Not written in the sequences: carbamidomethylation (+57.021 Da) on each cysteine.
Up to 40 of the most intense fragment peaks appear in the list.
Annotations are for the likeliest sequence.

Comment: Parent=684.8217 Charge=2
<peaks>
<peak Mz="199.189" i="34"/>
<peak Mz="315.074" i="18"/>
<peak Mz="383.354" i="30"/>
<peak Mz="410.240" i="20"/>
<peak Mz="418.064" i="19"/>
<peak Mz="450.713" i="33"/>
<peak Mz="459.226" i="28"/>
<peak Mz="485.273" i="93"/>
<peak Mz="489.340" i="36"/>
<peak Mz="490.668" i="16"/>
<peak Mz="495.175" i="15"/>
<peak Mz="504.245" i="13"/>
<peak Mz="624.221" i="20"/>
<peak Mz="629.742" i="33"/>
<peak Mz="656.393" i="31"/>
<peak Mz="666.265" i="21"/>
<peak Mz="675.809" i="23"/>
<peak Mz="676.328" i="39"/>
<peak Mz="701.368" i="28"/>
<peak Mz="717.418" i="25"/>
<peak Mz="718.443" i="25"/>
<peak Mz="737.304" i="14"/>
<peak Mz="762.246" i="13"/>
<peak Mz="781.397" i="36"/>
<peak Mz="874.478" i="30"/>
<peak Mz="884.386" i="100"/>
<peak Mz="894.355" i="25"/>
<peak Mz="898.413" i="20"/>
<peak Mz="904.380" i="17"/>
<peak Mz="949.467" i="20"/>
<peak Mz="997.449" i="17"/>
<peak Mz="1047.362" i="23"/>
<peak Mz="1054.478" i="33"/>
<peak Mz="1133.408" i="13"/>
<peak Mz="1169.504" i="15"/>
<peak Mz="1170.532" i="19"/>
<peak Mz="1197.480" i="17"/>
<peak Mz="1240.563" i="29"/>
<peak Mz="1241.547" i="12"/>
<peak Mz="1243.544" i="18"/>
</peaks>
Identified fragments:
495.175	y3
624.221	y4
737.304	y5
884.386	y6
997.449	y7
1054.478	y8
1169.504	y9
1240.563	y10
485.273	b5
874.478	b8
675.809	prec-H2O++
Hits: {"KADGLFLECCR": "almost certain, 99%"}
Mods: only the fixed ones | Elemental formula: C57H93N17O18S2 | Precursor mass error: -2.7 ppm | Explained intensity: 36% | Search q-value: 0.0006 | Observed mass: 1367.629 Da | Residues the ladder does not order: C9-R11

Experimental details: The sample was prepared from Chlamydomonas reinhardtii. Conditions of this sample: material: purified mitochondria; extract: immunoprecipitation eluate. Proteins were subjected to digestion with trypsin. MS used: Q Exactive.